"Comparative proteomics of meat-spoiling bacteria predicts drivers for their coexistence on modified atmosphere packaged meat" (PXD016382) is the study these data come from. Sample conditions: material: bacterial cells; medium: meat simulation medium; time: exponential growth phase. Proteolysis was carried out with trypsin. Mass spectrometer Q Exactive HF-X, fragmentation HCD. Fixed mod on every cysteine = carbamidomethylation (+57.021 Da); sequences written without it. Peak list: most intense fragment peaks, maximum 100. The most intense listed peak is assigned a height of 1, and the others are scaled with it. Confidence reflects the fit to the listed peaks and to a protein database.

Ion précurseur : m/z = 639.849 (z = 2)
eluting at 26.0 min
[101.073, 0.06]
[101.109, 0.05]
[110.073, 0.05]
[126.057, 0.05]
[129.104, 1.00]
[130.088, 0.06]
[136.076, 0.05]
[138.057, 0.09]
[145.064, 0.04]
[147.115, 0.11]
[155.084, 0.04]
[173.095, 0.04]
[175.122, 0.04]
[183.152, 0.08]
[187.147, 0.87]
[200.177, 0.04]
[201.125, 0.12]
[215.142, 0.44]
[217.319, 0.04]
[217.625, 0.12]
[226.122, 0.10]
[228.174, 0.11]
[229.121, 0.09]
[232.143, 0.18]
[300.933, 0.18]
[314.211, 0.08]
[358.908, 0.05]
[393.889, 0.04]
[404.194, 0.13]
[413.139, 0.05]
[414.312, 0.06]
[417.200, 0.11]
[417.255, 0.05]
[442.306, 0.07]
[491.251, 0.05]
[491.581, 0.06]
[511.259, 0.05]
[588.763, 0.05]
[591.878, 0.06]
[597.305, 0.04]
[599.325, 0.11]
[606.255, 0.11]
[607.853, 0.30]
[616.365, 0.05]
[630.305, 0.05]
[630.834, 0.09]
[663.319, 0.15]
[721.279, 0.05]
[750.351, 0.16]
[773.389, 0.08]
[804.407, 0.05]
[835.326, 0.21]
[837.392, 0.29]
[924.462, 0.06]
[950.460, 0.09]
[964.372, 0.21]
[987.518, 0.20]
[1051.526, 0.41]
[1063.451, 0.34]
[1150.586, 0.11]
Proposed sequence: KVTISSPSM(+15.99)ANK - near certain, 99%
Modifications: oxidation on M9 | Protein match: ABC transporter ATP-binding protein (RAK27_06520, A0AAW9K4L2) | Position in protein: 61-72 | Neutral mass: 1277.683 Da
Ion assignments: 101.109 is a(1) | 129.104 is y(1)-H2O | 130.088 is y(1)-NH3 | 147.115 is y(1) | 200.177 is a(2) | 228.174 is b(2) | 314.211 is int(VTI) | 414.312 is a(4) | 442.306 is b(4) | 616.365 is b(6) | 630.834 is parent-H2O++ | 663.319 is y(6) | 750.351 is y(7) | 773.389 is y(8)-CH4SO | 837.392 is y(8) | 950.460 is y(9) | 987.518 is y(10)-CH4SO | 1051.526 is y(10) | 1150.586 is y(11)